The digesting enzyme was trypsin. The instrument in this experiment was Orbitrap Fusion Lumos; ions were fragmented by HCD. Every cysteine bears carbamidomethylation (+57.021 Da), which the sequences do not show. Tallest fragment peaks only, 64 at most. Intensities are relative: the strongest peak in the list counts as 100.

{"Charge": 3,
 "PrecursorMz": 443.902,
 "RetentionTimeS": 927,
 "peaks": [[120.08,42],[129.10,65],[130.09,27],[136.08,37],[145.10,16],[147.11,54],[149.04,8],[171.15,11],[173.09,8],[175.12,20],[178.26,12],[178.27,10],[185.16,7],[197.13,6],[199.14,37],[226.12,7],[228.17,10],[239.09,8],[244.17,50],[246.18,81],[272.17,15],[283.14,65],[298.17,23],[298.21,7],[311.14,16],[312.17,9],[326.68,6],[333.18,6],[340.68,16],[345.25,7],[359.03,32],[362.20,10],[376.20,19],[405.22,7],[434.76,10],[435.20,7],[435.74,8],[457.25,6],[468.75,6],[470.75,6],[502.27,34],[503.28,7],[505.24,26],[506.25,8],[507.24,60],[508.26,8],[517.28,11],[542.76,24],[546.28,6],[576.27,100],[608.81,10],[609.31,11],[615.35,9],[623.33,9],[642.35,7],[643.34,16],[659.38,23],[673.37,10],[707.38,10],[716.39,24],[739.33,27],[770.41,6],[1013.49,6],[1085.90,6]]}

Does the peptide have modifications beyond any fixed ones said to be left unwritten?
No reportable modification.

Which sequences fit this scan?
1) LSREHGAFDAVK (prob. 0.99)

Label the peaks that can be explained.
120.08 imm. F, 129.10 y1-H2O, 130.09 y1-NH3, 147.11 y1, 228.17 y2-H2O, 246.18 y2, 312.17 b5 2+, 340.68 b6 2+, 376.20 b7 2+, 507.24 b9 2+, 542.76 b10 2+, 608.81 y11 2+, 609.31 y11 2+ 13C, 623.33 b5, 707.38 y7, 1013.49 b9

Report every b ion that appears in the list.
b5, b6, b7, b9 and b10.

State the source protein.
C-1-tetrahydrofolate synthase, cytoplasmic (Mthfd1, Q922D8), residues 773 to 784.

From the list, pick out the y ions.
y1, y2, y7 and y11.

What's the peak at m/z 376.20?
The signal at m/z 376.20 is annotated b7 2+: the first 7 residues (LSREHGA), charge 2+.